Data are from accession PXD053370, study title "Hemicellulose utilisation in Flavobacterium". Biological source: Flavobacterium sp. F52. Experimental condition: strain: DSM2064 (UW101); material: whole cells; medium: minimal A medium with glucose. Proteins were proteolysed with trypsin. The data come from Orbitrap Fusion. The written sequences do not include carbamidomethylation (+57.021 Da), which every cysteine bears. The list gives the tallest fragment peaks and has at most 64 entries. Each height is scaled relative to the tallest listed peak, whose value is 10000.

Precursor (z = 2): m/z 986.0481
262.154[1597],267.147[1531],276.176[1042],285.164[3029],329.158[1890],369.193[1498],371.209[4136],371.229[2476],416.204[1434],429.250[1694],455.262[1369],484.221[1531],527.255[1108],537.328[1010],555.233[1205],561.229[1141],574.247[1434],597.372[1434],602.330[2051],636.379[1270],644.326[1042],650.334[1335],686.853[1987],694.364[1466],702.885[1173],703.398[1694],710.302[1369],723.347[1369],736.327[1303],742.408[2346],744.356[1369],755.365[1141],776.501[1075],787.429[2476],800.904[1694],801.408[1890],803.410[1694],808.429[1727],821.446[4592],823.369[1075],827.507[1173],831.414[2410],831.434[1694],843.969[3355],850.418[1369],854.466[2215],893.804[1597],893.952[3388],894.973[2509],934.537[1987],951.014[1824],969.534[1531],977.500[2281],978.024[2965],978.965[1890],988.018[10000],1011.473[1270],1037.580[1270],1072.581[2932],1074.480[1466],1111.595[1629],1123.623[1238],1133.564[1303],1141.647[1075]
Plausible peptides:
1. NAVIGLDFKNPVNTVEIK - 0.90
PTMs: none; Mass error: -1.0 ppm; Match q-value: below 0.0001; Observed mass: 1970.082 Da; Order not fixed by the main ion series: N1-V3, L6-F8, K9-N10, P11-V12, N13-T14, V15-K18
Interpreted peaks:
262.154[1597] ?,267.147[1531] b3-H2O,276.176[1042] ?,285.164[3029] ?,329.158[1890] ?,369.193[1498] ?,371.209[4136] ?,371.229[2476] y3-H2O,416.204[1434] ?,429.250[1694] ?,455.262[1369] b5,484.221[1531] ?,527.255[1108] ?,537.328[1010] ?,555.233[1205] ?,561.229[1141] ?,574.247[1434] ?,597.372[1434] ?,602.330[2051] ?,636.379[1270] ?,644.326[1042] ?,650.334[1335] ?,686.853[1987] ?,694.364[1466] ?,702.885[1173] ?,703.398[1694] y6,710.302[1369] ?,723.347[1369] ?,736.327[1303] ?,742.408[2346] b14++,744.356[1369] ?,755.365[1141] ?,776.501[1075] ?,787.429[2476] y14++,800.904[1694] ?,801.408[1890] ?,803.410[1694] ?,808.429[1727] ?,821.446[4592] ?,823.369[1075] ?,827.507[1173] ?,831.414[2410] ?,831.434[1694] ?,843.969[3355] y15++,850.418[1369] ?,854.466[2215] ?,893.804[1597] ?,893.952[3388] ?,894.973[2509] ?,934.537[1987] ?,951.014[1824] ?,969.534[1531] ?,977.500[2281] ?,978.024[2965] ?,978.965[1890] ?,988.018[10000] ?,1011.473[1270] ?,1037.580[1270] ?,1072.581[2932] b10,1074.480[1466] ?,1111.595[1629] ?,1123.623[1238] ?,1133.564[1303] ?,1141.647[1075] y10